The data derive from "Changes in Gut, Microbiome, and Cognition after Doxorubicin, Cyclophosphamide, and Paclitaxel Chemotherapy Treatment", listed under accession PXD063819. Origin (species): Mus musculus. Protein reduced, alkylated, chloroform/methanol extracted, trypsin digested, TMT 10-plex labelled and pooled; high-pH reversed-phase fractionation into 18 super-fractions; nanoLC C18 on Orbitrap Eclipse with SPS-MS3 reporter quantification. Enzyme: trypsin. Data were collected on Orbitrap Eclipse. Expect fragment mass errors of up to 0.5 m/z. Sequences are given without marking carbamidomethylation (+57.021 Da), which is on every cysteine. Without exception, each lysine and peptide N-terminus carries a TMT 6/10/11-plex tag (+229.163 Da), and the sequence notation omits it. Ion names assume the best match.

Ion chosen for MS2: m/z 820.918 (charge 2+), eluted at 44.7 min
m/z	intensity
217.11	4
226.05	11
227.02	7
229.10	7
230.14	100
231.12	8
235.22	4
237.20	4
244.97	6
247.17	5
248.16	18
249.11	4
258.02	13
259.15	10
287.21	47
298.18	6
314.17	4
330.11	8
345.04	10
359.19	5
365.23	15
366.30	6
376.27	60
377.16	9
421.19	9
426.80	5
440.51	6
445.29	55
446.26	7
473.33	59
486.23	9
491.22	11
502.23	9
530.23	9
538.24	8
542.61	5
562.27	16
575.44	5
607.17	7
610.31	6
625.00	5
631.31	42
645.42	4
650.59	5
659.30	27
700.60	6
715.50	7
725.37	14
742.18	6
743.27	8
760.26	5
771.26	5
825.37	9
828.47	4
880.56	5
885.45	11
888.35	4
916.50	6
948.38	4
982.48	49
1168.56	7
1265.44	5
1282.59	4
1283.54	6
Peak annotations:
- y1 +K, 376.27
- y2 +D, 491.22
- y3 +A, 562.27
- y4 +Y, 725.37
- y5 +C, 885.45
- y6 +P, 982.48
- y7 +W, 1168.56
- b1 +G, 287.21
- b2 +W, 473.33
- b3 +W, 659.30
- b5 +PC, 916.50
- b8 +YAD, 1265.44
- y1-NH3, 359.19
- a2, 445.29
- a3, 631.31
- y1 isotope, 377.16
Assignment: GWWPCYADK
Est. probability: 99%
Elemental formula: C72[13C]8H111N15[15N]2O18S
Calculated monoisotopic mass: 1639.8223 Da
Bonds covered: 8 of 8
Protein match: Myoferlin (Myof, Q69ZN7)
Location: 1935-1943
Neutral mass: 1639.821 Da